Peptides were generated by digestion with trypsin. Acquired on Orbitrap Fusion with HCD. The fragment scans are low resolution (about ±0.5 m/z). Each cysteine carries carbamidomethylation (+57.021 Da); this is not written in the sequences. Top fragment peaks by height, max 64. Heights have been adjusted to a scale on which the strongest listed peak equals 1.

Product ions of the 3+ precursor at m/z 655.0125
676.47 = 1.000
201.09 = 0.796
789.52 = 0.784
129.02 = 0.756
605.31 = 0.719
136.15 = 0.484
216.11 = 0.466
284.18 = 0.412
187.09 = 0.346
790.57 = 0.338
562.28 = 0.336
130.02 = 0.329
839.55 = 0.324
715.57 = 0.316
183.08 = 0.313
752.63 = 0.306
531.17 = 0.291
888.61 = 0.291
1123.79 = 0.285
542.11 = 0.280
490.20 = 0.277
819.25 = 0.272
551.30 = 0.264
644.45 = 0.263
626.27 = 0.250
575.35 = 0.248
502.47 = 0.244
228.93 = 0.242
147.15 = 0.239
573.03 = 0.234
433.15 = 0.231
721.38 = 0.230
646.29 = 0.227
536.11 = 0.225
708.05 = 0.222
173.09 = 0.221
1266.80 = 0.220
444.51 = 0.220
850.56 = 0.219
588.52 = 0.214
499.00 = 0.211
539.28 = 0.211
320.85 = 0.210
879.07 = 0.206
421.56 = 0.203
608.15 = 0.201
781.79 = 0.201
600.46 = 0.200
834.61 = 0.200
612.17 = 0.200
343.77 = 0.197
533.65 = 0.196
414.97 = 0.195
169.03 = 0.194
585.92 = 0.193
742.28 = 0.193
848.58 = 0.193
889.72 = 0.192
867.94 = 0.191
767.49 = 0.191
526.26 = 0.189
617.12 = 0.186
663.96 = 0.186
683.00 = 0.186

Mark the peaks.
y1 147.15
y6 605.31
y7 676.47
y8 789.52
y9 888.61
y10^3+ 320.85
y11^2+ 562.28
y13 1266.80
y17^2+ 839.55
y18^2+ 867.94
y19^3+ 612.17
b13^2+ 644.45
y1-H2O 129.02
b6-H2O 551.30
b18-H2O^2+ 850.56
a2 201.09
imm(Y) 136.15
y8 isotope 790.57
y9 isotope 889.72

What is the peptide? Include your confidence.
1) EVGPADQGSYAVIAGSSKVK, 0.99

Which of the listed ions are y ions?
y1, y6, y7, y8, y9, y10, y11, y13, y17, y18 and y19.

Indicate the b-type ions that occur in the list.
b13.

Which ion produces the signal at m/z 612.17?
m/z: 612.17 | Ion: y19^3+ | Description: the last 19 residues (VGPADQGSYAVIAGSSKVK), charge 3+

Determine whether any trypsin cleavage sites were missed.
Yes; the enzyme missed 1, after K18.